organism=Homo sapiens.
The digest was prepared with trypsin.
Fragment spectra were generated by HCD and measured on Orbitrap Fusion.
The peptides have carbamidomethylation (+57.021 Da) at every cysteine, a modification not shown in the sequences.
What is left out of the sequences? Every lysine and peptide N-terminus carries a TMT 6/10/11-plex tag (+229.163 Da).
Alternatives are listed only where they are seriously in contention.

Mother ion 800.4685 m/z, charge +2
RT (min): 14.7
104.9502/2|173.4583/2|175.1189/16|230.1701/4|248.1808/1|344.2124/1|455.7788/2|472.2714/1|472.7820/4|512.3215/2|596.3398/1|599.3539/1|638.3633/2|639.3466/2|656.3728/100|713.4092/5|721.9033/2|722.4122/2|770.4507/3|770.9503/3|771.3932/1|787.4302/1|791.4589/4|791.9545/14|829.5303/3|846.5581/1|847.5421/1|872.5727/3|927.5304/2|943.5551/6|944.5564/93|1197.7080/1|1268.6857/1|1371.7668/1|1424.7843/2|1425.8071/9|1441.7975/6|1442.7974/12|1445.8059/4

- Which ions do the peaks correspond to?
  y1 +R 175.1189 | y6 656.3728 | y7 +D 771.3932 | b1 +N 344.2124 | b2 +Q 472.2714 | b3 +K 829.5303 | b4 +D 944.5564 | b7 +PGV 1197.7080 | b7^2 599.3539 | b9 +LD 1425.8071 | b9^2 713.4092 | y6-18 638.3633 | y6-17 639.3466 | b4-17 927.5304 | precursor-18^2 791.4589 | precursor-17^2 791.9545 | cleaved tag 230.1701

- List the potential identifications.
  NQKDPGVLDR
Confidence: secure, 99%

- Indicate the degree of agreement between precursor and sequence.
  Against the calculated m/z of 800.4646, the error is +4.9 ppm.